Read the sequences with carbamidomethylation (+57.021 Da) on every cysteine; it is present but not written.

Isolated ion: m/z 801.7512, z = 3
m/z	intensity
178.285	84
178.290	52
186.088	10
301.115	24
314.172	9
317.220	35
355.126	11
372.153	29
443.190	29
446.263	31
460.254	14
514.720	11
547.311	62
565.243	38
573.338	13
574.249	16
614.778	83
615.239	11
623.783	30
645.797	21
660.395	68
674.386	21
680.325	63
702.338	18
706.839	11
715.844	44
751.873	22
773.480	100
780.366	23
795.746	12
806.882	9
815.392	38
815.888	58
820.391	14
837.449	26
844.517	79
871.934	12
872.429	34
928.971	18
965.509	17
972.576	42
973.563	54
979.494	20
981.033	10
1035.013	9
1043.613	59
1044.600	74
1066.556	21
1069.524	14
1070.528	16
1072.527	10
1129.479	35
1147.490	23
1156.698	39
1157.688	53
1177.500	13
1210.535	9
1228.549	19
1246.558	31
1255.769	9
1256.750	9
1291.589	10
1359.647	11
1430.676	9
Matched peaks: 773.480 [y7]; 844.517 [y8]; 1044.600 [y10]; 660.395 [y6]; 547.311 [y5]; 973.563 [y9]; 1157.688 [y11]; 1129.479 [b13-H2O]; 317.220 [y3]; 446.263 [y4]; 1246.558 [b14]; 372.153 [b4]; 443.190 [b5]; 301.115 [b3]; 1147.490 [b13]; 1228.549 [b14-H2O]; 795.746 [p-H2O+++]; 615.239 [b7]; 355.126 [b4-NH3]; 1359.647 [b15]; 186.088 [b2]; 981.033 [y20++]; 1256.750 [y12]; 1430.676 [b16]; 314.172 [LAQ[Deamidated] internal]
Match: ANDAAGDGTTTATVLAQ[Deamidated]AIITEGLK
How sure: likely, 70%
Runners-up: ANDAAGDGTTTATVLAQAIITEGLK at M+1, unlikely, 30%
Precursor neutral mass: 2402.232 Da

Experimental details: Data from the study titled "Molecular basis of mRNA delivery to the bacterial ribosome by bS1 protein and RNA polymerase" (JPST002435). The analysed material came from Escherichia coli. Conditions of this sample: fraction: peptide SEC fraction 7. Proteins were proteolysed with trypsin. Instrument = Orbitrap Fusion Lumos; fragmentation = HCD.